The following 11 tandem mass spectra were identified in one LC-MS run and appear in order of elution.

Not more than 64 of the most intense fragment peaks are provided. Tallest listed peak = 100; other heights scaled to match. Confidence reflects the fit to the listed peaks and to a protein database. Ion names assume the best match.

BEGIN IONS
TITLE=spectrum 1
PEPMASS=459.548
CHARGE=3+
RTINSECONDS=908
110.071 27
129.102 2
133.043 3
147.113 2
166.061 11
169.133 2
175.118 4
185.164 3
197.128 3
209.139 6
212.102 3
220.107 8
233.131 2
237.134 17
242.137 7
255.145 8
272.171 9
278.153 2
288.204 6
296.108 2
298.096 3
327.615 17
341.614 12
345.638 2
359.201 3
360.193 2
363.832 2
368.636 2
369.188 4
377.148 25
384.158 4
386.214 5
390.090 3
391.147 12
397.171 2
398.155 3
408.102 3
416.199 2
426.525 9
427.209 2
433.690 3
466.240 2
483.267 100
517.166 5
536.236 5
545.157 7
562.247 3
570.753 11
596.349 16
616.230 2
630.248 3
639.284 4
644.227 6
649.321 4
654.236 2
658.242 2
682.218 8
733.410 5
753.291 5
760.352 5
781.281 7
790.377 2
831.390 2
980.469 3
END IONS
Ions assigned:
y1 +R: 175.118
y2 +P: 272.171
y3 +N: 386.214
y4 +P: 483.267
y4^2+: 242.137
y5 +L: 596.349
y6 +H: 733.410
y8 +SC[+57.0215]: 980.469
y9^2+ +C[+57.0215]: 570.753
y10^2+ +H: 639.284
y10^3+: 426.525
b2 +VH: 237.134
b5 +C[+57.0215]SC[+57.0215]: 644.227
b6 +H: 781.281
b6^2+: 391.147
y2-17: 255.145
y3-17: 369.188
y4-17: 466.240
y9-17^2+: 562.247
a2: 209.139
a5: 616.230
a6: 753.291
int. PN: 212.102
int. HC[+57.0215]: 298.096
int. C[+57.0215]SC[+57.0215]-18: 390.090
int. C[+57.0215]SC[+57.0215]: 408.102
int. HC[+57.0215]SC[+57.0215]: 545.157
imm. H: 110.071
imm. C(cam): 133.043
Candidate: VHC[+57.0215]SC[+57.0215]HLPNPR
ID confidence: 99%
Chemical formula: C56H89N21O16S2
Backbone bonds with an ion: 9 of 10
Residues the ladder does not order: S4-C5

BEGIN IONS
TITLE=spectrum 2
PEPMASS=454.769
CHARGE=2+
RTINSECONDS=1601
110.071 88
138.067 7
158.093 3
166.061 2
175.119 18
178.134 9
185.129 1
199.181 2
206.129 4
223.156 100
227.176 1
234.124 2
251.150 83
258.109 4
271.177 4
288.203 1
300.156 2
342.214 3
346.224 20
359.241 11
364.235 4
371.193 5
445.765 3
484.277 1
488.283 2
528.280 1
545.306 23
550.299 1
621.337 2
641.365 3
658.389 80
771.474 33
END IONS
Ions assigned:
y1 +R: 175.119
y2 +L: 288.203
y3 +A: 359.241
y4 +E: 488.283
y5 +G: 545.306
y6 +L: 658.389
y7 +L: 771.474
b2 +HL: 251.150
b3 +L: 364.235
b5 +GE: 550.299
b6 +A: 621.337
y1-17: 158.093
y2-17: 271.177
y3-17: 342.214
y5-17: 528.280
y6-17: 641.365
b3-18: 346.224
a2: 223.156
precursor-18^2+: 445.765
int. AL: 185.129
int. LL-28: 199.181
int. LL: 227.176
int. GEA: 258.109
int. LGE: 300.156
int. LGEA: 371.193
imm. H: 110.071
Candidate: HLLGEALR
ID confidence: 99%
Chemical formula: C40H69N13O11
Backbone bonds with an ion: 7 of 7
Residues the ladder does not order: none

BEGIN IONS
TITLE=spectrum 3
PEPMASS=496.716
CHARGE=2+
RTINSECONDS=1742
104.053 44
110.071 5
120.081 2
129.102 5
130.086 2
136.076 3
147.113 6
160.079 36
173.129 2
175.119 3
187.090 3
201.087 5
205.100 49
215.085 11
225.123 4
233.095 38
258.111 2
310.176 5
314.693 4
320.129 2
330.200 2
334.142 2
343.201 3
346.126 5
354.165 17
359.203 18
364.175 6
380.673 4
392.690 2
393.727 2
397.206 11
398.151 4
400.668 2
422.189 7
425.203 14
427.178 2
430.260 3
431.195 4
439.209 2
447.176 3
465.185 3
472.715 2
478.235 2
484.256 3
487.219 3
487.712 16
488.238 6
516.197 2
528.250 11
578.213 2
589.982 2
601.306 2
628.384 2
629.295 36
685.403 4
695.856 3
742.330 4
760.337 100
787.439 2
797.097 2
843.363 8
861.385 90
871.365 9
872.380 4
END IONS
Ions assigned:
y1 +K: 147.113
y2 +Y: 310.176
y3 +S: 397.206
y4 +M: 528.250
y5 +T: 629.295
y6 +M: 760.337
y6^2+: 380.673
y7 +T: 861.385
y7^2+: 431.195
b2 +MT: 233.095
b4 +MT: 465.185
y1-18: 129.102
y1-17: 130.086
y6-18: 742.330
y7-18^2+: 422.189
b2-18: 215.085
b3-18: 346.126
b4-18: 447.176
b5-18: 578.213
a2: 205.100
precursor-18^2+: 487.712
int. TMS: 320.129
int. TMT: 334.142
imm. M: 104.053
imm. Y: 136.076
Candidate: MTMTMSYK
ID confidence: 99%
Chemical formula: C41H69N9O13S3
Backbone bonds with an ion: 7 of 7
Residues the ladder does not order: none

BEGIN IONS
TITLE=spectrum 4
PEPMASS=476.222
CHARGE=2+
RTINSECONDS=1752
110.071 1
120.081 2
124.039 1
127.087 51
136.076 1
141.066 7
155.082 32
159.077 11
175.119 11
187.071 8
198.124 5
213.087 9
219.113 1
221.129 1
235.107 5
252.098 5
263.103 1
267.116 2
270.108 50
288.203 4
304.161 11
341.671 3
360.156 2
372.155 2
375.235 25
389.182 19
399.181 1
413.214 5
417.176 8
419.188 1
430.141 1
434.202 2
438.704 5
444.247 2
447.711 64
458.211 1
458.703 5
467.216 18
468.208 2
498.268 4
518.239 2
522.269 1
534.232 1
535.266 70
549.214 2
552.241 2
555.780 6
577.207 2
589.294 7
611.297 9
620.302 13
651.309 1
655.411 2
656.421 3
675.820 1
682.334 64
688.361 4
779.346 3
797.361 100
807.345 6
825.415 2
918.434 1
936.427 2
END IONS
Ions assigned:
y1 +R: 175.119
y2 +L: 288.203
y3 +S: 375.235
y4 +C[+57.0215]: 535.266
y5 +F: 682.334
y5^2+: 341.671
y6 +D: 797.361
y6^2+: 399.181
y7^2+ +P: 447.711
b2 +GP: 155.082
b3 +D: 270.108
b4 +F: 417.176
b5 +C[+57.0215]: 577.207
y4-17: 518.239
y6-18: 779.346
y7-18^2+: 438.704
b3-18: 252.098
a2: 127.087
a4: 389.182
a5: 549.214
precursor-18^2+: 467.216
int. PD: 213.087
int. DF-28: 235.107
int. DF: 263.103
int. PDF: 360.156
imm. F: 120.081
Candidate: GPDFC[+57.0215]SLR
ID confidence: 99%
Chemical formula: C40H62N12O13S
Backbone bonds with an ion: 7 of 7
Residues the ladder does not order: none

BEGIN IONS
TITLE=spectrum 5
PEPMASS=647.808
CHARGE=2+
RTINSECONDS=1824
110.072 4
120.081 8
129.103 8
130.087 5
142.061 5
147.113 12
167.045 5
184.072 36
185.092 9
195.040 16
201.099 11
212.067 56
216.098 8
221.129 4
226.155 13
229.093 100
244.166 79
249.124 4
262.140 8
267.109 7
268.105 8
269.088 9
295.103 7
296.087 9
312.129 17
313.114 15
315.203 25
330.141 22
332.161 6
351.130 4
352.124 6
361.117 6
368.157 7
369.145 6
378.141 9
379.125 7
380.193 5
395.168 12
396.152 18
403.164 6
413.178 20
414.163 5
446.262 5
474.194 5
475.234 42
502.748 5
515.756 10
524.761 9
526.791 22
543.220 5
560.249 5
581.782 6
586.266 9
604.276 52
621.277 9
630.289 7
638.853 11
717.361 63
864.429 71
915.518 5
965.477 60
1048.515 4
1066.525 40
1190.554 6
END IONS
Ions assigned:
y1 +K: 147.113
y2 +P: 244.166
y3 +A: 315.203
y4 +C[+57.0215]: 475.234
y5 +E: 604.276
y6 +L: 717.361
y7 +F: 864.429
y8 +T: 965.477
y9 +T: 1066.525
b2 +NN: 229.093
b3 +T: 330.141
y1-18: 129.103
y1-17: 130.087
y2-18: 226.155
y5-18: 586.266
y9-18: 1048.515
y9-18^2+: 524.761
y10-18^2+: 581.782
b2-17: 212.067
b3-18: 312.129
b3-17: 313.114
b4-18: 413.178
b4-17: 414.163
b5-18: 560.249
a2: 201.099
int. NT: 216.098
int. TF-28: 221.129
int. TF: 249.124
int. EC[+57.0215]A: 361.117
int. LEC[+57.0215]: 403.164
imm. F: 120.081
Candidate: NNTTFLEC[+57.0215]APK
ID confidence: 99%
Chemical formula: C55H87N15O19S
Backbone bonds with an ion: 9 of 10
Residues the ladder does not order: none

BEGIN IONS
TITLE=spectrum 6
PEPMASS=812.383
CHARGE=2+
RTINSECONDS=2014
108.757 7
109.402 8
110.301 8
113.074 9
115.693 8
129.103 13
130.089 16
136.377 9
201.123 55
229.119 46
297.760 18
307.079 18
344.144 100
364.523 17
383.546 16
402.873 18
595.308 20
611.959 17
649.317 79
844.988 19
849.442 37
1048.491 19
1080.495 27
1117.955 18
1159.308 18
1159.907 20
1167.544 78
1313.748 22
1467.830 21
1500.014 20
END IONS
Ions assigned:
y5: 649.317
y7 +SL: 849.442
y9 +C[+57.0215]A: 1080.495
y10 +S: 1167.544
b2 +DL: 229.119
b3 +D: 344.144
y1-18: 129.103
y1-17: 130.089
a2: 201.123
Candidate: DLDISC[+57.0215]ASLPHMHK
ID confidence: 90%
Chemical formula: C68H110N20O22S2
Backbone bonds with an ion: 6 of 13
Residues the ladder does not order: D1-L2, C6-A7, S8-L9, P10-K14

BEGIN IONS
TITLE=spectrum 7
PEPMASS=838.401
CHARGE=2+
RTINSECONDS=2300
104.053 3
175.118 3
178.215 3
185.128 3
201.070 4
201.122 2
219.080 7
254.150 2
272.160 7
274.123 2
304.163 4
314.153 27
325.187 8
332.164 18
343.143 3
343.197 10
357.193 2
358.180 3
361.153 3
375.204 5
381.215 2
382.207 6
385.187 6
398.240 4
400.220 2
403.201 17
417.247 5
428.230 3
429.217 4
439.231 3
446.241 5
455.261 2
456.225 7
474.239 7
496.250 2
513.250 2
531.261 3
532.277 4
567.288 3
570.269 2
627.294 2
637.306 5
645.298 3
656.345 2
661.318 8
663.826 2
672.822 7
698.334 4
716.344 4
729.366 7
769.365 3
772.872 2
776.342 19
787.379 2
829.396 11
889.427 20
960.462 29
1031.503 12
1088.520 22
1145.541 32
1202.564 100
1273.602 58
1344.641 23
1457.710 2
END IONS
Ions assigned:
y1 +R: 175.118
y2 +E: 304.163
y3 +L: 417.247
y4 +D: 532.277
y5 +E: 661.318
y6 +D: 776.342
y7 +L: 889.427
y8 +A: 960.462
y9 +A: 1031.503
y10 +G: 1088.520
y11 +G: 1145.541
y12 +G: 1202.564
y13 +A: 1273.602
y13^2+: 637.306
y14 +A: 1344.641
y14^2+: 672.822
y15 +L: 1457.710
y15^2+: 729.366
y16^2+ +S: 772.872
b2 +MS: 219.080
b3 +L: 332.164
b4 +A: 403.201
b5 +A: 474.239
b6 +G: 531.261
b8 +GG: 645.298
b9 +A: 716.344
b10 +A: 787.379
y3-17: 400.220
y14-18^2+: 663.826
b2-18: 201.070
b3-18: 314.153
b4-18: 385.187
b5-18: 456.225
b6-18: 513.250
b7-18: 570.269
b8-18: 627.294
b9-18: 698.334
b10-18: 769.365
a4: 375.204
a5: 446.241
precursor-18^2+: 829.396
int. LA: 185.128
int. SL: 201.122
int. SLA-18: 254.150
int. SLA: 272.160
int. SLAA: 343.197
imm. M: 104.053
Candidate: MSLAAGGGAALDEDLER
ID confidence: 99%
Chemical formula: C68H114N20O27S
Backbone bonds with an ion: 16 of 16
Residues the ladder does not order: none

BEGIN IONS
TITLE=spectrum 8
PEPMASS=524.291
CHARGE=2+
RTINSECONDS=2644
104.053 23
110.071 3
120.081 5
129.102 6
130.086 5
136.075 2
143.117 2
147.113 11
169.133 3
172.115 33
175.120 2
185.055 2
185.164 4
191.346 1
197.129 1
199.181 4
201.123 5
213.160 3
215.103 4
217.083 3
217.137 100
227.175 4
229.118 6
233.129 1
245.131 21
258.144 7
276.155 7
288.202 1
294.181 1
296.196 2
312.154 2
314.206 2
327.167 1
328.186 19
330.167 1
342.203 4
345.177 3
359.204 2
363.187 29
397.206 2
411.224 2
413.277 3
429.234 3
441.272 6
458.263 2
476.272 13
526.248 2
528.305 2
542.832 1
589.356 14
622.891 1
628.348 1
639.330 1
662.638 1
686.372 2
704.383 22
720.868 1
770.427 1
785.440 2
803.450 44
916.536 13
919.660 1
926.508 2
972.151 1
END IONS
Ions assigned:
y1 +K: 147.113
y2 +E: 276.155
y3 +S: 363.187
y4 +L: 476.272
y5 +L: 589.356
y6 +D: 704.383
y7 +V: 803.450
y8 +I: 916.536
b2 +MI: 245.131
y1-18: 129.102
y1-17: 130.086
y2-18: 258.144
y3-18: 345.177
y4-18: 458.263
y6-18: 686.372
y7-18: 785.440
a2: 217.137
int. IV-28: 185.164
int. LL-28: 199.181
int. LS: 201.123
int. IV: 213.160
int. VD: 215.103
int. SE: 217.083
int. LL: 227.175
int. DL: 229.118
int. LLS-18: 296.196
int. LSE-18: 312.154
int. LLS: 314.206
int. IVD: 328.186
int. LSE: 330.167
int. DLL: 342.203
int. DLLS: 429.234
int. IVDL: 441.272
imm. M: 104.053
Candidate: MIVDLLSEK
ID confidence: 99%
Chemical formula: C46H82N10O15S
Backbone bonds with an ion: 8 of 8
Residues the ladder does not order: none

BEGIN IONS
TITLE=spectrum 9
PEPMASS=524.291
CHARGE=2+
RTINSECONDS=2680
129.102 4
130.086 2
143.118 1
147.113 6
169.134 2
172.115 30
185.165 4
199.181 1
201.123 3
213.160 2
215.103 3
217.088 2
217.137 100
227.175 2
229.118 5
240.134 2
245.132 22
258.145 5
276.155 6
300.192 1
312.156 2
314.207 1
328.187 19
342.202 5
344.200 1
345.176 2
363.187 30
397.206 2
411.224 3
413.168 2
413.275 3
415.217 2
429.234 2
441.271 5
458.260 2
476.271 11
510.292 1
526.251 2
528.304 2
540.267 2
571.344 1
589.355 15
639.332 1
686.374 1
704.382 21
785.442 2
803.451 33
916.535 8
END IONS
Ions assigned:
y1 +K: 147.113
y2 +E: 276.155
y3 +S: 363.187
y4 +L: 476.271
y5 +L: 589.355
y6 +D: 704.382
y7 +V: 803.451
y8 +L: 916.535
b2 +ML: 245.132
b3 +V: 344.200
y1-18: 129.102
y1-17: 130.086
y2-18: 258.145
y3-18: 345.176
y4-18: 458.260
y5-18: 571.344
y6-18: 686.374
y7-18: 785.442
a2: 217.137
int. LV-28: 185.165
int. LL-28: 199.181
int. LS: 201.123
int. LV: 213.160
int. VD: 215.103
int. LL: 227.175
int. DL: 229.118
int. LLS: 314.207
int. LVD: 328.187
int. DLL: 342.202
int. DLLS: 429.234
int. LVDL: 441.271
Candidate: MLVDLLSEK
ID confidence: 99%
Chemical formula: C46H82N10O15S
Backbone bonds with an ion: 8 of 8
Residues the ladder does not order: none

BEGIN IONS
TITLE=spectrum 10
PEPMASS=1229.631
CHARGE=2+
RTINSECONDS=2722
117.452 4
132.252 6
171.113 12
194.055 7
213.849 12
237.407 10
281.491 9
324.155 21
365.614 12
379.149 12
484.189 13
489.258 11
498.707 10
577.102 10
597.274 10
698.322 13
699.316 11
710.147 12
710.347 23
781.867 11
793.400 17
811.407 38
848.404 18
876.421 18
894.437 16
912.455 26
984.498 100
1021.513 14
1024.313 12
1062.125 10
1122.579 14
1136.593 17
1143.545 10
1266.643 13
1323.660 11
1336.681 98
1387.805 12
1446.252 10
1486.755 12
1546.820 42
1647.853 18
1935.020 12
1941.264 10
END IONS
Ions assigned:
y9: 984.498
y13: 1336.681
y15 +PL: 1546.820
b6: 698.322
b7 +L: 811.407
b8 +T: 912.455
b7-18: 793.400
b8-18: 894.437
a2: 171.113
int. PPE: 324.155
int. PPEC[+57.0215]: 484.189
int. PPEC[+57.0215]L: 597.274
Candidate: TPPEC[+57.0215]LLTPLPPSAPPSVDDNLK
ID confidence: 90%
Chemical formula: C109H176N26O36S
Backbone bonds with an ion: 5 of 22
Residues the ladder does not order: T1-L6, P9-L10, P11-A14, P15-K23

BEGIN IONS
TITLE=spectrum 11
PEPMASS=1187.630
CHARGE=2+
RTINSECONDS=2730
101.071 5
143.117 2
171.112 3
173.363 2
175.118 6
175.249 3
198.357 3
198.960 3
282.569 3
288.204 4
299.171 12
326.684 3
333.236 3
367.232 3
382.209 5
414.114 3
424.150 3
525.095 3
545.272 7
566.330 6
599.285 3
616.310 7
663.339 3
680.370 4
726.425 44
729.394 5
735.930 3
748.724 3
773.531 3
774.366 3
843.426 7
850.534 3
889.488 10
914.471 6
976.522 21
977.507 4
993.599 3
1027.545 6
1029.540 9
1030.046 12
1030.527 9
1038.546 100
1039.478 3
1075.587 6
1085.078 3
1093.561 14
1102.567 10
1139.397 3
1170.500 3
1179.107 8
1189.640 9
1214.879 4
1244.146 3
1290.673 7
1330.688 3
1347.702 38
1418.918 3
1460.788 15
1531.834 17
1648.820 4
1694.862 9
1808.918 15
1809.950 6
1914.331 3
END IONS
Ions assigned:
y1 +R: 175.118
y2 +L: 288.204
y6: 726.425
y7 +Y: 889.488
y8 +S: 976.522
y9 +V: 1075.587
y10 +N: 1189.640
y11 +T: 1290.673
y12 +G: 1347.702
y13 +L: 1460.788
y14 +A: 1531.834
y15 +Y: 1694.862
y16 +N: 1808.918
y19^2+ +PGI: 1038.546
y20^2+ +Q: 1102.567
b2 +VA: 171.112
b3 +Q: 299.171
b6 +PGI: 566.330
b7 +N: 680.370
b8 +Y: 843.426
b9 +A: 914.471
b10 +L: 1027.545
b16: 1648.820
y12-17: 1330.688
y19-18^2+: 1029.540
y19-17^2+: 1030.046
y20-18^2+: 1093.561
b7-17: 663.339
a2: 143.117
precursor-17^2+: 1179.107
int. PGIN: 382.209
int. PGINY: 545.272
int. PGINYA: 616.310
imm. Q: 101.071
Candidate: VAQPGINYALGTNVSYPNNLLR
ID confidence: 99%
Chemical formula: C106H168N30O32
Backbone bonds with an ion: 15 of 21
Residues the ladder does not order: V1-A2, P4-I6, P17-L20

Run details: Recorded for this sample: run type: standard. The fragmentation method was HCD. Origin: chemical peptide synthesis.